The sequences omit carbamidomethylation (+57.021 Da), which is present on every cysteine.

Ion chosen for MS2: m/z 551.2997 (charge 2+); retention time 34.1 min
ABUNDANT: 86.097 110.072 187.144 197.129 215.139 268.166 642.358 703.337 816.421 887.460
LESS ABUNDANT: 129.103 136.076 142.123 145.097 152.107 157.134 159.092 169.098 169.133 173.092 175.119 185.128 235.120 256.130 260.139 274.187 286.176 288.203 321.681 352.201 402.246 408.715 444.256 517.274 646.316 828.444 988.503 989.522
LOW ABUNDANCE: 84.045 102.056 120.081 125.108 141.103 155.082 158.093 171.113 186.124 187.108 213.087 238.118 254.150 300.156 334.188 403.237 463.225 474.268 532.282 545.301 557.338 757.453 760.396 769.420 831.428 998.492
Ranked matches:
* LTALGEDNLR, probability 99%
Mods: none
Calculated monoisotopic mass: 1100.5826 Da
Mass error: +2.0 ppm
Share of listed intensity explained: 69%
Bonds covered: 9 of 9
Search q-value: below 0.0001
From protein: Uridylate kinase (pyrH, Q0RBL9)
Peak identities:
y1: 175.119
y2: 288.203
y3: 402.246
y4: 517.274
y5: 646.316
y6: 703.337
y7: 816.421
y7(2+): 408.715
y8: 887.460
y9: 988.503
b2: 215.139
b3: 286.176
y1-17: 158.093
b2-18: 197.129
b3-18: 268.166
a2: 187.144
TA-28 internal: 145.097
TA-18 internal: 155.082
AL-28 internal: 157.134
LG internal: 171.113
TA internal: 173.092
AL internal: 185.128
LGE internal: 300.156
imm E-18: 84.045
imm L/I: 86.097
imm E: 102.056

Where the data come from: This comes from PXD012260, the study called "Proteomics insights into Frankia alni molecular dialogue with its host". Sample species: Frankia alni ACN14a. Sample details: strain: ACN14a. enzyme=trypsin. Acquisition was done on Q Exactive.